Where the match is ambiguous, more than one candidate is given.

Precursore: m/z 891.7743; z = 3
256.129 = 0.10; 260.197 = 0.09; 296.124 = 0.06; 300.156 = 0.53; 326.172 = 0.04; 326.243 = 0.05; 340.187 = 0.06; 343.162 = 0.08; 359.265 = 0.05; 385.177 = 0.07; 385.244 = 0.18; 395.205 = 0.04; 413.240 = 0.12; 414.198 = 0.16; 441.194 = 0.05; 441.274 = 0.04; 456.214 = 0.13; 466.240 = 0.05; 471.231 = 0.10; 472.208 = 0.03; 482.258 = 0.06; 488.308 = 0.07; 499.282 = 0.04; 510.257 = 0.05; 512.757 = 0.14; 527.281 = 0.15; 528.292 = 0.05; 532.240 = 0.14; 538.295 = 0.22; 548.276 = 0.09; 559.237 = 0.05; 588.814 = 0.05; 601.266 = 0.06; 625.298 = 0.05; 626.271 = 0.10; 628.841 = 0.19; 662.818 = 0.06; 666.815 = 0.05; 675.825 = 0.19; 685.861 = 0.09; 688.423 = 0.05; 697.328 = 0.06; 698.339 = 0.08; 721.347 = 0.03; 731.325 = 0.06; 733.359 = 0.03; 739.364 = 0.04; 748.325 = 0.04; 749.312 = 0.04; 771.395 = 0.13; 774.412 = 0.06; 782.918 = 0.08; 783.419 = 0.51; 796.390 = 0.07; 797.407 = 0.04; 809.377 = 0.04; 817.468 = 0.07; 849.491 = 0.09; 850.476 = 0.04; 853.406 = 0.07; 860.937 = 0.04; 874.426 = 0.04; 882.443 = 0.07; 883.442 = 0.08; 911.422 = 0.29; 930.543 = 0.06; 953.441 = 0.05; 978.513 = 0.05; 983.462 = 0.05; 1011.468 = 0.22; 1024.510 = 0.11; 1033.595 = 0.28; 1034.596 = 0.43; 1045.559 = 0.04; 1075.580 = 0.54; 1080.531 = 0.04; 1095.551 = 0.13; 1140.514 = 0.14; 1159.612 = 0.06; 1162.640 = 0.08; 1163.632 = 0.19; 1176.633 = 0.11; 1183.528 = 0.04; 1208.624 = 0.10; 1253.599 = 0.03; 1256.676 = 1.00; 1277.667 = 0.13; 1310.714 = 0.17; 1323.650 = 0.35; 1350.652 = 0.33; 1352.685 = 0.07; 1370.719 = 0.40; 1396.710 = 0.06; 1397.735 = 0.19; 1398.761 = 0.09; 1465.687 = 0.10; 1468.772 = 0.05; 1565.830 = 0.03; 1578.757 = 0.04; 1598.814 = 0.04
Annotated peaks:
* 395.205 = y3
* 466.240 = y4
* 626.271 = y5
* 739.364 = y6
* 853.406 = y7
* 1011.468 = y9
* 1140.514 = y10
* 1253.599 = y11
* 1350.652 = y12
* 675.825 = y12(2+)
* 1465.687 = y13
* 1578.757 = y14
* 471.231 = b5
* 697.328 = b7
* 796.390 = b8
* 911.422 = b9
* 456.214 = b9(2+)
* 1024.510 = b10
* 512.757 = b10(2+)
* 1095.551 = b11
* 548.276 = b11(2+)
* 1208.624 = b12
* 1323.650 = b13
* 666.815 = y12-H2O(2+)
* 300.156 = int. DIA
* 326.172 = int. PEV
* 340.187 = int. PLE
* 413.240 = int. DIAL
Matches:
1. RGEGAPEVDIALDPLEGTNLC[Carbamidomethyl]AYGR (prob. 0.90)
Modifications: carbamidomethylation on C21; Formula: C113H181N33O40S; Theoretical neutral mass: 2672.2864 Da; Explained intensity: 31%; Bonds covered: 16 of 24; Residues whose order the peaks leave open: R1-A5, P6-E7, G17-T18, Y23-R25

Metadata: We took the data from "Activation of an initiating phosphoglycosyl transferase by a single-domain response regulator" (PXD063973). Material from Myxococcus xanthus DK 1622 was analysed. Sample conditions: strain: DK1622 background; material: cells. The proteins were cleaved with trypsin. Acquisition: HCD on Orbitrap Exploris 480.